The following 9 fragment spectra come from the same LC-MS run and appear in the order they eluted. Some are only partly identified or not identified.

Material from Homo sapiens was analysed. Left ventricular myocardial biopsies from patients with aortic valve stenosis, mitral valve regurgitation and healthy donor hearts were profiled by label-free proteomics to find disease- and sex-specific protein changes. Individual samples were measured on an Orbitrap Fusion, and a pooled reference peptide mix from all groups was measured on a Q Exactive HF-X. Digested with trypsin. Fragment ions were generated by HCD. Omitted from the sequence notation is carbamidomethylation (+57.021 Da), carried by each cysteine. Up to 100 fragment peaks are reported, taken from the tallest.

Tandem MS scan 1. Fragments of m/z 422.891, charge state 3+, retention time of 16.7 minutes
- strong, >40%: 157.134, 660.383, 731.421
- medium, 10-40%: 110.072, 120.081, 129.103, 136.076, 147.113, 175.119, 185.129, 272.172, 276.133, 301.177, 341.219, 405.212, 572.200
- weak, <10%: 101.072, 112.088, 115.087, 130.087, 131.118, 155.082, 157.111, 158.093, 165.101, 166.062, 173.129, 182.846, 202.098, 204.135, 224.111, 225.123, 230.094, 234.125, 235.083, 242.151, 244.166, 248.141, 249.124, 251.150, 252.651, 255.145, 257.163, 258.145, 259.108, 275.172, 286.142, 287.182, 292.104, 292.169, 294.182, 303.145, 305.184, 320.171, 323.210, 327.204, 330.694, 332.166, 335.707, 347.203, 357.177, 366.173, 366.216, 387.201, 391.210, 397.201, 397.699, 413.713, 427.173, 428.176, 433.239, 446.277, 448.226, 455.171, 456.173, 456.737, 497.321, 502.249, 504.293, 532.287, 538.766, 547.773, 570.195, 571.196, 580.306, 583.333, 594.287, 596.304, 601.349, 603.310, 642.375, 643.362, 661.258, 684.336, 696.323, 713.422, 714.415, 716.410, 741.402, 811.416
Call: S[Dehydrated]LTATGGNHVTAR
P(correct): 20%
Also possible: SLT[Dehydrated]ATGGNHVTAR, probability 15%
Positional isomers that this scan does not fully resolve.
Matched peaks (best match): [(175.119, "y1"), (110.072, "Imm-H"), (165.101, "b2-H2O"), (347.203, "y3"), (446.277, "y4"), (456.737, "y9++"), (502.249, "b11-H2O++"), (112.088, "Imm-R-NH3"), (448.226, "y9-NH3++"), (158.093, "y1-NH3"), (811.416, "y8"), (684.336, "b8"), (583.333, "y5"), (397.699, "y8-NH3++"), (292.169, "y5++"), (397.201, "y8-H2O++")]

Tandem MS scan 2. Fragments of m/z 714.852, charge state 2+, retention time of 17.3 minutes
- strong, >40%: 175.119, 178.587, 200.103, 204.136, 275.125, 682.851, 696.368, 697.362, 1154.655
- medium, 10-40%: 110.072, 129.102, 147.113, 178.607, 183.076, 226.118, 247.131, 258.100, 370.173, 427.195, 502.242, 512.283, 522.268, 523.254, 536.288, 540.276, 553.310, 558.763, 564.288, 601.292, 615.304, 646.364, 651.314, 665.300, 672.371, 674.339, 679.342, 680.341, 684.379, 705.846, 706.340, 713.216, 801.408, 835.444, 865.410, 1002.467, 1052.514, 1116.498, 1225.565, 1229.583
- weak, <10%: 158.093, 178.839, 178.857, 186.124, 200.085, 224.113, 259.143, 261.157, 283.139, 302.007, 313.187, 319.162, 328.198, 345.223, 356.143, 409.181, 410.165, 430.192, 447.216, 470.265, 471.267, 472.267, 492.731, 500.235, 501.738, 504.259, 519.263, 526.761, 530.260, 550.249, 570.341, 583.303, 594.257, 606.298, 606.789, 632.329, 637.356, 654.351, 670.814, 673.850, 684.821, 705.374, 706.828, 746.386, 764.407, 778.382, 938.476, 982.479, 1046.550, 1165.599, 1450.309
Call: AQINHSIAM[Oxidation]QN[Deamidated]GK
P(correct): 99%
Monoisotopic mass: 1427.6827 Da; Cleavages seen: 12 of 12; Protein: Myozenin-2 (MYOZ2, Q9NPC6); Protein's organism: Homo sapiens
Matched peaks: [(682.851, "precursor-CH4SO++"), (200.103, "b2"), (204.136, "y2"), (865.410, "y8"), (706.340, "precursor-NH3++"), (1116.498, "y10"), (110.072, "Imm-H"), (651.314, "b6"), (615.304, "y11++"), (665.300, "y6"), (129.102, "y1-H2O"), (705.846, "precursor-H2O++"), (1002.467, "y9"), (835.444, "b8"), (564.288, "b5"), (801.408, "y8-CH4SO"), (679.342, "y12++"), (183.076, "b2-NH3"), (558.763, "y10++"), (1225.565, "b11"), (1052.514, "y10-CH4SO"), (147.113, "y1"), (1229.583, "y11"), (601.292, "y6-CH4SO"), (583.303, "y11-CH4SO++"), (764.407, "b7"), (778.382, "y7"), (319.162, "y3"), (313.187, "b3"), (594.257, "y5"), (746.386, "b7-H2O"), (526.761, "y10-CH4SO++"), (938.476, "y9-CH4SO"), (1165.599, "y11-CH4SO"), (530.260, "y5-CH4SO"), (982.479, "b9"), (430.192, "y4-NH3"), (670.814, "y12-NH3++"), (606.298, "y11-H2O++"), (501.738, "y9++"), (492.731, "y9-H2O++"), (550.249, "y10-NH3++"), (186.124, "y2-H2O"), (606.789, "y11-NH3++"), (447.216, "y4")]

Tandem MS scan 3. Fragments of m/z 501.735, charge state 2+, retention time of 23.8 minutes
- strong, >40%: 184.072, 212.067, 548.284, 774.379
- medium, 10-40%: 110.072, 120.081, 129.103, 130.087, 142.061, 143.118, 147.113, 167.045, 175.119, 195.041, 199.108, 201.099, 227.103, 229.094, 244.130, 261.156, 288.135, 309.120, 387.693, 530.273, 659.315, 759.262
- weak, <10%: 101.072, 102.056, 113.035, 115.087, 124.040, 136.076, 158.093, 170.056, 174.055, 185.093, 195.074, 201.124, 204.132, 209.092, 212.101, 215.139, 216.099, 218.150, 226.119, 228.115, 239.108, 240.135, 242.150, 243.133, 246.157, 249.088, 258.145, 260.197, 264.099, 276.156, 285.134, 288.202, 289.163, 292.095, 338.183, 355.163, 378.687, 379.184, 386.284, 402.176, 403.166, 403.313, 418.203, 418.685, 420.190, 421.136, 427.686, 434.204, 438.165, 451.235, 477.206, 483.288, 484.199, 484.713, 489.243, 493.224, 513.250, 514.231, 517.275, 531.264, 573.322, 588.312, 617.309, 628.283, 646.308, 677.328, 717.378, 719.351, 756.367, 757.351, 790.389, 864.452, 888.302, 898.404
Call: NNPEPW[Trp->Kynurenin]NK
P(correct): 90%
Monoisotopic mass: 1001.4567 Da; Cleavages seen: 6 of 7; Protein: Cytochrome c oxidase subunit NDUFA4 (NDUFA4, O00483); Protein's organism: Homo sapiens
Matched peaks: [(548.284, "y4"), (774.379, "y6"), (212.067, "b2-NH3"), (229.094, "b2"), (129.103, "y1-H2O"), (261.156, "y2"), (387.693, "y6++"), (227.103, "int PE"), (147.113, "y1"), (199.108, "int PE-CO"), (288.135, "int PW[Trp->Kynurenin]"), (659.315, "y5-H2O"), (201.099, "a2"), (130.087, "y1-NH3"), (309.120, "b3-NH3"), (530.273, "y4-H2O"), (244.130, "y2-NH3"), (402.176, "int PW[Trp->Kynurenin]N"), (677.328, "y5"), (378.687, "y6-H2O++"), (756.367, "y6-H2O"), (757.351, "y6-NH3"), (493.224, "precursor-NH3++"), (434.204, "y3-NH3"), (102.056, "Imm-E"), (379.184, "y6-NH3++"), (451.235, "y3"), (514.231, "int PEPW[Trp->Kynurenin]"), (438.165, "b4-NH3"), (209.092, "int PE-H2O")]

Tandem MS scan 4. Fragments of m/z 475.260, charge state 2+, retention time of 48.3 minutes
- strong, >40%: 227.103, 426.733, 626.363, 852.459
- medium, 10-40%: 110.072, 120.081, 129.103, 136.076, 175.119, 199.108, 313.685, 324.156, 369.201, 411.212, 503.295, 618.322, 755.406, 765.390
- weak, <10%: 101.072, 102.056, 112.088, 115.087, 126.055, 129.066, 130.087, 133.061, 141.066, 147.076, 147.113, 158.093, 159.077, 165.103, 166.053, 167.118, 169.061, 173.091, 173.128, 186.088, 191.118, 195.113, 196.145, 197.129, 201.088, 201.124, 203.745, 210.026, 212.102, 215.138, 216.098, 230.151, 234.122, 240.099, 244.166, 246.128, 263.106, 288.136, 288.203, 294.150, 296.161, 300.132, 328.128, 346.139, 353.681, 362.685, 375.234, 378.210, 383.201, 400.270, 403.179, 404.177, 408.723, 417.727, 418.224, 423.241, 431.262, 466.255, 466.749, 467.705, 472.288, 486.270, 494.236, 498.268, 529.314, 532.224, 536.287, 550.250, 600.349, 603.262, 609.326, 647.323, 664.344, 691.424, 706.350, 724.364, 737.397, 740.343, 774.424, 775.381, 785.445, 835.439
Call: PPEPERPK
P(correct): 99%
Monoisotopic mass: 948.5029 Da; Cleavages seen: 7 of 7; Protein: Myosin light chain 3 (MYL3, P08590); Protein's organism: Homo sapiens; Peptide ends: one end was not made by the enzyme
Matched peaks: [(626.363, "y5"), (852.459, "y7"), (426.733, "y7++"), (227.103, "int PE"), (199.108, "int PE-CO"), (755.406, "y6"), (313.685, "y5++"), (324.156, "b3"), (129.103, "y1-H2O"), (369.201, "y6-H2O++"), (195.113, "b2"), (147.113, "y1"), (102.056, "Imm-E"), (466.749, "precursor-NH3++"), (130.087, "y1-NH3"), (244.166, "y2"), (737.397, "y6-H2O"), (466.255, "precursor-H2O++"), (167.118, "a2"), (383.201, "int PER"), (835.439, "y7-NH3"), (400.270, "y3"), (353.681, "b6++"), (112.088, "Imm-R-NH3"), (296.161, "a3"), (417.727, "y7-H2O++"), (529.314, "y4"), (378.210, "y6++"), (550.250, "b5"), (706.350, "b6"), (418.224, "y7-NH3++")]

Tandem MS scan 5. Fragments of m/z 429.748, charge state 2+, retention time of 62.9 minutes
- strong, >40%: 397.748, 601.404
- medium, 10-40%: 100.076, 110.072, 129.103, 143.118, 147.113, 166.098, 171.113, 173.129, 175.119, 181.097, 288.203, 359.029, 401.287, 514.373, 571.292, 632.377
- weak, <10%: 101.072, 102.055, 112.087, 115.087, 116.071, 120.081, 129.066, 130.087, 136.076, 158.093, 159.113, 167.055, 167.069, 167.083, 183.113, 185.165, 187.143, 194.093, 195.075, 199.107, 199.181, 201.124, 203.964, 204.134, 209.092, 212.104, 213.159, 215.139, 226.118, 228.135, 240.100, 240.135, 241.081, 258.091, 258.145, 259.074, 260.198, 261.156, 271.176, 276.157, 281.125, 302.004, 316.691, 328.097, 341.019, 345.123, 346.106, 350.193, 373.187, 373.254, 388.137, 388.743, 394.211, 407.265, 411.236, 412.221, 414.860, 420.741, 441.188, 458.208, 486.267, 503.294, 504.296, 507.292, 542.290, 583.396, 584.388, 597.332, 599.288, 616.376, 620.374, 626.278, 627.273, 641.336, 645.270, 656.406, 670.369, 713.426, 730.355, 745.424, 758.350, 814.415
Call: QM[Oxidation]S[Dehydrated]LLLR
P(correct): 75%
Matched peaks: [(397.748, "precursor-CH4SO++"), (175.119, "y1"), (401.287, "y3"), (288.203, "y2"), (514.373, "y4"), (571.292, "b5"), (158.093, "y1-NH3"), (259.074, "b2-NH3"), (507.292, "b5-CH4SO"), (258.091, "b2-H2O"), (420.741, "precursor-H2O++"), (458.208, "b4"), (271.176, "y2-NH3"), (328.097, "b3-NH3"), (583.396, "y5"), (112.087, "Imm-R-NH3"), (394.211, "b4-CH4SO"), (212.104, "b2-CH4SO"), (101.072, "a1"), (345.123, "b3"), (620.374, "b6-CH4SO"), (281.125, "b3-CH4SO")]

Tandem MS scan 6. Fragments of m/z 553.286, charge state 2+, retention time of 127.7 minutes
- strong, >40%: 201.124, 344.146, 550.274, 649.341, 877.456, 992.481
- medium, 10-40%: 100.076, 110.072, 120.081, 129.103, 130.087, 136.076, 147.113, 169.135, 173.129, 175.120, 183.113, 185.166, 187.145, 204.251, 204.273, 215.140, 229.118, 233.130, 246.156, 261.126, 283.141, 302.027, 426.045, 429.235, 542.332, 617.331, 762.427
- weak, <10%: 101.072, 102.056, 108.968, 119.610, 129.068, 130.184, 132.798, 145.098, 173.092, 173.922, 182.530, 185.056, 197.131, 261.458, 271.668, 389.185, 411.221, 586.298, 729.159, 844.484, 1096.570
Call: LDDLVNW[Trp->Kynurenin]AR
P(correct): 90%
Monoisotopic mass: 1104.5564 Da; Cleavages seen: 7 of 8; Protein: NADH dehydrogenase [ubiquinone] iron-sulfur protein 7, mitochondrial (NDUFS7, O75251); Protein's organism: Homo sapiens
Matched peaks: [(649.341, "y5"), (344.146, "b3"), (550.274, "y4"), (877.456, "y7"), (992.481, "y8"), (201.124, "a2"), (229.118, "b2"), (762.427, "y6"), (175.120, "y1"), (246.156, "y2")]

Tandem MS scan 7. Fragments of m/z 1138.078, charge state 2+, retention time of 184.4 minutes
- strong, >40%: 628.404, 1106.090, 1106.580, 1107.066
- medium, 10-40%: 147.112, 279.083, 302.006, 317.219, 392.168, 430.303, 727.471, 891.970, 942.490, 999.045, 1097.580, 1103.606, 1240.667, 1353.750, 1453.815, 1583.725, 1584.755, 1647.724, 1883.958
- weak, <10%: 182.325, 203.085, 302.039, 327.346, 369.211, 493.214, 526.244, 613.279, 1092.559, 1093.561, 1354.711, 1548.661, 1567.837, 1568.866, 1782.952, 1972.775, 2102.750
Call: MM[Oxidation]ITSQDVLHSW[Dioxidation]AVPTLGLK
P(correct): 55%
Also possible: M[Oxidation]MITSQDVLHSW[Dioxidation]AVPTLGLK, probability 35%
Positional isomers that this scan does not fully resolve.
Protein: Cytochrome c oxidase subunit 2 (MT-CO2, P00403); Protein's organism: Homo sapiens
Matched peaks (best match): [(628.404, "y6"), (392.168, "b3"), (1647.724, "b14"), (1240.667, "y11"), (317.219, "y3"), (1103.606, "y10"), (279.083, "b2"), (1353.750, "y12"), (430.303, "y4"), (999.045, "y18++"), (891.970, "y16++"), (1883.958, "y17"), (942.490, "y17++"), (147.112, "y1"), (727.471, "y7"), (1567.837, "y14"), (1782.952, "y16"), (1548.661, "b13"), (369.211, "int AVPT"), (493.214, "b4")]

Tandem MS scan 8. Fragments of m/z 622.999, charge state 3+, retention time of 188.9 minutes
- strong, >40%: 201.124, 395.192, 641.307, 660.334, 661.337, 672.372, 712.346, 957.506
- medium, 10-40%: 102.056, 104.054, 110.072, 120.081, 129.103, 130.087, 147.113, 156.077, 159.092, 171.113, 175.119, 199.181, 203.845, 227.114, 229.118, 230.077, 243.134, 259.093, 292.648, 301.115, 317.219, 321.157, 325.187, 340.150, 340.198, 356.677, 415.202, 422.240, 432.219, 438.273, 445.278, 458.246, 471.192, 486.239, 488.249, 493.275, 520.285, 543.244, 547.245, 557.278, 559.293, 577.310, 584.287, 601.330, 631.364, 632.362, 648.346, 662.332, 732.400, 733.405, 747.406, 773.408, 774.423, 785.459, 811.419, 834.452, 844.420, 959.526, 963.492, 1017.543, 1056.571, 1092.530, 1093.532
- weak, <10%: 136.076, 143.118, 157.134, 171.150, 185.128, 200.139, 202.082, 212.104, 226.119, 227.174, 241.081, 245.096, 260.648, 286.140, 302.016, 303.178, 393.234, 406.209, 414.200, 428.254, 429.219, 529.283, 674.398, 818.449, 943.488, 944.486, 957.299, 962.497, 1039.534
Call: IPNIYAIGDVVAGPM[Oxidation]LAH
P(correct): 85%
Also possible: IPNIYAIGDVVAGP[Oxidation]MLAH, probability 15%
Positional isomers that this scan does not fully resolve.
Monoisotopic mass: 1865.9710 Da; Cleavages seen: 13 of 17; Protein: Dihydrolipoyl dehydrogenase, mitochondrial (DLD, P09622); Protein's organism: Homo sapiens; Peptide ends: one end was not made by the enzyme
Matched peaks (best match): [(957.506, "b9"), (712.346, "y7"), (641.307, "y6"), (672.372, "b6"), (584.287, "y5"), (1056.571, "b10"), (321.157, "y6++"), (648.346, "y7-CH4SO"), (292.648, "y5++"), (156.077, "y1"), (325.187, "b3"), (785.459, "b7"), (577.310, "y6-CH4SO"), (227.114, "y2"), (811.419, "y8"), (488.249, "int PNIY"), (104.054, "Imm-M"), (438.273, "b4"), (356.677, "y7++"), (340.198, "y3"), (520.285, "y5-CH4SO"), (415.202, "int GPM[Oxidation]L"), (601.330, "b5"), (110.072, "Imm-H"), (260.648, "y5-CH4SO++"), (286.140, "int IGD"), (429.219, "int PM[Oxidation]LA"), (136.076, "Imm-Y"), (226.119, "int AGP"), (406.209, "y8++")]

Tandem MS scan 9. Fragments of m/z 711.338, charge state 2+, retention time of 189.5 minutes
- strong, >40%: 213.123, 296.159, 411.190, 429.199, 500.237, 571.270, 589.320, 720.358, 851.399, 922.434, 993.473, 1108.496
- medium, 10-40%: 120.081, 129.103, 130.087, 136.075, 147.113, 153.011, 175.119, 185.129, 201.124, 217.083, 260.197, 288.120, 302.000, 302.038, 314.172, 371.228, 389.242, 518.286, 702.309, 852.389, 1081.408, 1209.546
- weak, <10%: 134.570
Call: [Formyl]-AITDAAMMAEELK
P(correct): 90%
Monoisotopic mass: 1420.6578 Da; Cleavages seen: 11 of 12
Matched peaks: [(213.123, "b2"), (851.399, "y7"), (500.237, "b5"), (922.434, "y8"), (720.358, "y6"), (571.270, "b6"), (411.190, "b4-H2O"), (1108.496, "y10"), (993.473, "y9"), (296.159, "b3-H2O"), (429.199, "b4"), (589.320, "y5"), (185.129, "a2"), (314.172, "b3"), (147.113, "y1"), (260.197, "y2"), (217.083, "int TD"), (288.120, "int TDA"), (1209.546, "y11"), (518.286, "y4"), (702.309, "b7"), (371.228, "y3-H2O"), (130.087, "y1-NH3"), (129.103, "y1-H2O"), (389.242, "y3")]